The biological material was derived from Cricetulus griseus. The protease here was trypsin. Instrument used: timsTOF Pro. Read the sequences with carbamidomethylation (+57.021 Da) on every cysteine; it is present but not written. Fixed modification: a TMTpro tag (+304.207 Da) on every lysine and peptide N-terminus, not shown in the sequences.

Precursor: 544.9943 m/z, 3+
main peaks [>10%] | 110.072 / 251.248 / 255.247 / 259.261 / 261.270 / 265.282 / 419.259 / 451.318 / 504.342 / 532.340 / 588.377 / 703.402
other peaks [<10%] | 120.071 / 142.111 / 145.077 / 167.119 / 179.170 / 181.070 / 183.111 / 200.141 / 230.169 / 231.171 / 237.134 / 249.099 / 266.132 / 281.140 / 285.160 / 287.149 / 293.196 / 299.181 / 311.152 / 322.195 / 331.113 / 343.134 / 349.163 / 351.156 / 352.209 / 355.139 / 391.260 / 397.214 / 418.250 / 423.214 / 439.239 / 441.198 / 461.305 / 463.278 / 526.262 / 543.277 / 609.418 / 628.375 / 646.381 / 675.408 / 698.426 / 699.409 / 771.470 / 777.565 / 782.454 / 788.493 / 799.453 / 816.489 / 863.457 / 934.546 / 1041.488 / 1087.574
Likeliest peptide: NINGITQHK
Probability: 99%
Runners-up: none in contention
Mods: only the fixed ones
Elemental formula: C59[13C]14H123N17[15N]4O20
Calculated mass: 1631.9604 Da
Mass error: +0.4 ppm
Share of listed intensity explained: 23%
Cleavages seen: 7 of 8
Residues the ladder does not order: T6-Q7
Assignments: 110.072: Imm-H; 391.260: a1; 419.259: b1; 451.318: y1; 504.342: a2; 532.340: b2; 588.377: y2; 628.375: b3-H2O; 646.381: b3; 675.408: a4; 698.426: y3-H2O; 699.409: y3-NH3; 703.402: b4; 788.493: a5; 799.453: b5-NH3; 816.489: b5